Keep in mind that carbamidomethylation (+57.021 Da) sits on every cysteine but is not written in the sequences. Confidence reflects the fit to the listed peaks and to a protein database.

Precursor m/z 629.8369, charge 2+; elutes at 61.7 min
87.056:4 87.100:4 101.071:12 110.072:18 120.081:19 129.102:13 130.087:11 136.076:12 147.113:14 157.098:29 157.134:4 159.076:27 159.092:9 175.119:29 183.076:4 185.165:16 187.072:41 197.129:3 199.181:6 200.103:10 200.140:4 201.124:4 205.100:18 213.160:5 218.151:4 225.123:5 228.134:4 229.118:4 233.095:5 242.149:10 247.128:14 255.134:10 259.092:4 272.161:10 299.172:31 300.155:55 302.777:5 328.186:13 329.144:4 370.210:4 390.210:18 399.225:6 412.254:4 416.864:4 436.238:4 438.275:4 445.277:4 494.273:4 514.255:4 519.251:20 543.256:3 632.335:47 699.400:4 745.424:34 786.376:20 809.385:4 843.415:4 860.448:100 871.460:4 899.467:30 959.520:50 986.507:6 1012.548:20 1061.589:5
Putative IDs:
#1 DALVDIIESQR, 99%
Chemical formula: C53H91N15O20 | Precursor error: +2.2 ppm | Share of listed intensity explained: 56% | Bond coverage: 8 of 10 | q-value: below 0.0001 | Protein's organism: Drosophila melanogaster | Order not fixed by the main ion series: D1-A2, S9-Q10
Assigned peaks: {"860.448": "y7", "300.155": "b3", "959.520": "y8", "632.335": "y5", "187.072": "b2", "745.424": "y6", "175.119": "y1", "159.076": "a2", "519.251": "y4", "390.210": "y3", "185.165": "LV-CO internal", "328.186": "LVD internal", "101.071": "imm Q", "272.161": "a3", "399.225": "b4", "213.160": "LV internal", "514.255": "b5", "201.124": "DI-CO internal", "229.118": "DI internal", "843.415": "y7-NH3"}

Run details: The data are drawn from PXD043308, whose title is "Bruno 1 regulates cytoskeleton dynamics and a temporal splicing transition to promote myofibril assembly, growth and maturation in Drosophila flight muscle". The biological source of the sample is Drosophila melanogaster. Cleaved with trypsin. Fragment spectra were generated by HCD and measured on Q Exactive HF.